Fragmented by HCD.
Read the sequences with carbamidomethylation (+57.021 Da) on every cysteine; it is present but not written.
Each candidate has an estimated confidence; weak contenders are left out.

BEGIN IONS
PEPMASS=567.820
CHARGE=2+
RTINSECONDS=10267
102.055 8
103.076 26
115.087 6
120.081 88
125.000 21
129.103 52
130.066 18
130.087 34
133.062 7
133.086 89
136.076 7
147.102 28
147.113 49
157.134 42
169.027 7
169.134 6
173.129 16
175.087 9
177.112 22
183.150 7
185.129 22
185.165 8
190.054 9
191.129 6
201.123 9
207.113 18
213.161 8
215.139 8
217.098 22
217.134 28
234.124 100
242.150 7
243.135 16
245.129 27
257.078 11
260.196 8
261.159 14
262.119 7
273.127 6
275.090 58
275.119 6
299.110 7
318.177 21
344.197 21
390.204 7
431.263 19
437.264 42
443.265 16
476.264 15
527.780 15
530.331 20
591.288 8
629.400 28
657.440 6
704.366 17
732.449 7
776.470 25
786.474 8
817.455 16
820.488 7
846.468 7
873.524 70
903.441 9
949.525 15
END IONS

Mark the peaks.
147.113 is y1 +K | 261.159 is y2 +N | 318.177 is y3 +G | 431.263 is y4 +L | 530.331 is y5 +V | 629.400 is y6 +V | 776.470 is y7 +F | 873.524 is y8 +P | 437.264 is y8++ | 262.119 is b2 +NF | 817.455 is b7 | 129.103 is y1-H2O | 130.087 is y1-NH3 | 234.124 is a2 | 185.165 is internal VL-CO | 213.161 is internal VL | 217.134 is internal FP-CO | 245.129 is internal FP | 344.197 is internal PFV | 443.265 is internal PFVV | 120.081 is imm. F

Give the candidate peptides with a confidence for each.
NFPFVVLGNK
Match probability: 0.99

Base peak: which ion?
For m/z 234.124, the assignment is a2: the first 2 residues (NF), charge 1+, minus CO.

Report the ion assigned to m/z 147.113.
Ion: y1. m/z: 147.113. Corresponds to the last residue (K), charge 1+.

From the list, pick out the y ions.
y1, y2, y3, y4, y5, y6, y7 and y8.

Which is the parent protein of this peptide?
Ras-related protein Rab-7a (RAB7A, P51149), residues 117 to 126.